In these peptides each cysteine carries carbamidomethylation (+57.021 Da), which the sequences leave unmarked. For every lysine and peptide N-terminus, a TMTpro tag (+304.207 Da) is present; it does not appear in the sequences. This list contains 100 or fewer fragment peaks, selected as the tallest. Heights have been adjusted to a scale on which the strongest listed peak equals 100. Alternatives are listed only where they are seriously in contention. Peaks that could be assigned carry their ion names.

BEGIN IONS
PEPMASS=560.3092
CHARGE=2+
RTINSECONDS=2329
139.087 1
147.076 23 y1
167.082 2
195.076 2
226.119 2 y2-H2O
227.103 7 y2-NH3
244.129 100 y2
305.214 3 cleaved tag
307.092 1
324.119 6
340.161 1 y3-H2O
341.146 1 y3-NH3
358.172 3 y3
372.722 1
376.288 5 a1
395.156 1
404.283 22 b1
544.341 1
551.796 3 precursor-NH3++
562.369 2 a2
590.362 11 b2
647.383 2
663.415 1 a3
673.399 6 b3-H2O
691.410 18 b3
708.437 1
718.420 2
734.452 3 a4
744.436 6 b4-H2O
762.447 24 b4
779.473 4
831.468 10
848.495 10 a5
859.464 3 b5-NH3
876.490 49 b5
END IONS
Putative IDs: {"VWTANPQ": "near certain, 99%"}
Modifications: only the fixed ones
Intensity explained: 90%
Bond coverage: 6 of 6
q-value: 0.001
Protein: Importin-9 (Ipo9, Q91YE6)
Termini: one end was not made by the enzyme
Order taken from the database: none

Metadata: Sample origin: Mus musculus. Sample details: extract: streptavidin-enriched biotinylated proteins; fraction: fraction 7. The digest was prepared with trypsin. Tandem mass spectra were obtained by HCD.